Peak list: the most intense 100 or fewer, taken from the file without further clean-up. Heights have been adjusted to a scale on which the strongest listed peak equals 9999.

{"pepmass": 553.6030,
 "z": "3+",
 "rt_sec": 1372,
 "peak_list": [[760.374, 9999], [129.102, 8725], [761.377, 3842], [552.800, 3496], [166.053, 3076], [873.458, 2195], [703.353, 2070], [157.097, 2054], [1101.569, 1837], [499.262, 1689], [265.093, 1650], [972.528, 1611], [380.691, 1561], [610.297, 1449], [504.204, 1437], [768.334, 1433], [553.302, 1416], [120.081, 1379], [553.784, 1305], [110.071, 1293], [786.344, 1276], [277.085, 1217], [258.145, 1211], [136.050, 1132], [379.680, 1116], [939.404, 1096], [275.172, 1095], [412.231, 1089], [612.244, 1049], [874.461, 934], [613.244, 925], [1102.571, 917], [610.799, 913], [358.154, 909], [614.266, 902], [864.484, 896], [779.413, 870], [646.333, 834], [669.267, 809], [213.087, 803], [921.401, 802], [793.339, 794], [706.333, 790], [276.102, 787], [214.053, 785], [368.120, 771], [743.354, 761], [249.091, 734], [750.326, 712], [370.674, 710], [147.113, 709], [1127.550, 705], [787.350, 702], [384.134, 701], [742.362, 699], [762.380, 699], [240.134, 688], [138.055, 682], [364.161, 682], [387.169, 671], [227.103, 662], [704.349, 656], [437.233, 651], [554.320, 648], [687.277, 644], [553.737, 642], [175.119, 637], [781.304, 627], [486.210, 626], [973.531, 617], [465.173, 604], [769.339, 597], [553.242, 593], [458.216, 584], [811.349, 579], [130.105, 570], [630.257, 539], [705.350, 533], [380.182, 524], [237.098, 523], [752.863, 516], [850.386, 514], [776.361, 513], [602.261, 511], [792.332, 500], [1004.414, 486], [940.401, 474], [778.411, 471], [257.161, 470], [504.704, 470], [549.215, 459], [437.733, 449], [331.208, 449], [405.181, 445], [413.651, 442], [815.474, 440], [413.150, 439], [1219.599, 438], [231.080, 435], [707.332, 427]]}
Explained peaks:
147.113 y(1)
275.172 y(2)
412.231 y(3)
499.262 y(4)
646.333 y(5)
703.353 y(6)
760.374 y(7)
380.691 y(7)^2+
873.458 y(8)
437.233 y(8)^2+
972.528 y(9)
1101.569 y(10)
157.097 b(2)
258.145 b(3)
405.181 b(4)
687.277 b(6)
786.344 b(7)
257.161 y(2)-H2O
742.362 y(7)-H2O
743.354 y(7)-NH3
240.134 b(3)-H2O
387.169 b(4)-H2O
669.267 b(6)-H2O
768.334 b(7)-H2O
129.102 a(2)
231.080 int TM[Oxidation]-H2O
249.091 int TM[Oxidation]
110.071 immonium H
120.081 immonium F
130.105 a(2) iso1
437.733 y(8)^2+ iso1
761.377 y(7) iso1
762.380 y(7) iso2
769.339 b(7)-H2O iso1
787.350 b(7) iso1
874.461 y(8) iso1
973.531 y(9) iso1
1102.571 y(10) iso1
Match: GVTM[Oxidation]H[Oxidation]EVIGGFSHQK (strong, 90%)
Modified residues: oxidation on M4 and oxidation on H5; Precursor mass error: -0.6 ppm; Share of listed intensity explained: 53%; Bonds covered: 13 of 14; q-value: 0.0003

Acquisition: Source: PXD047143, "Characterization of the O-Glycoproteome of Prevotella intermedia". The sample material stems from Prevotella intermedia ATCC 25611 = DSM 20706. Sample details: strain: ATCC 25611. Enzyme: trypsin. MS/MS acquired on Orbitrap Fusion Lumos.